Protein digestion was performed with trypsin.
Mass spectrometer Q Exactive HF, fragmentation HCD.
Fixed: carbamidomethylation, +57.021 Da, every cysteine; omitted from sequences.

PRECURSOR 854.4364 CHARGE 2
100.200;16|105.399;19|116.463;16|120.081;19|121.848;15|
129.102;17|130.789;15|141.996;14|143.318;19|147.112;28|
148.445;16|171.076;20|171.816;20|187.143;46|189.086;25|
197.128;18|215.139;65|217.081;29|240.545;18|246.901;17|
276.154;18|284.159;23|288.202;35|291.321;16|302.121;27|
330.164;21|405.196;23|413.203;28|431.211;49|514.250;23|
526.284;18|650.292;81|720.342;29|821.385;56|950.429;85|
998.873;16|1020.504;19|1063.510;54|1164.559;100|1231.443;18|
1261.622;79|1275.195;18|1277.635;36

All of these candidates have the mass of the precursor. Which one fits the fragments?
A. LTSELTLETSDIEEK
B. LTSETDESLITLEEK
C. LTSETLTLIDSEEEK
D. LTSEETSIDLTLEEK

(A)

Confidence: probable, 90%
Annotation: 147.112 -> y1 | 276.154 -> y2 | 405.196 -> y3 | 720.342 -> y6 | 821.385 -> y7 | 950.429 -> y8 | 1063.510 -> y9 | 1164.559 -> y10 | 1277.635 -> y11 | 215.139 -> b2 | 431.211 -> b4 | 129.102 -> y1-H2O | 197.128 -> b2-H2O | 284.159 -> b3-H2O | 413.203 -> b4-H2O | 526.284 -> b5-H2O | 187.143 -> a2 | 171.076 -> int TS-H2O | 189.086 -> int TS | 217.081 -> int SE | 330.164 -> int SEL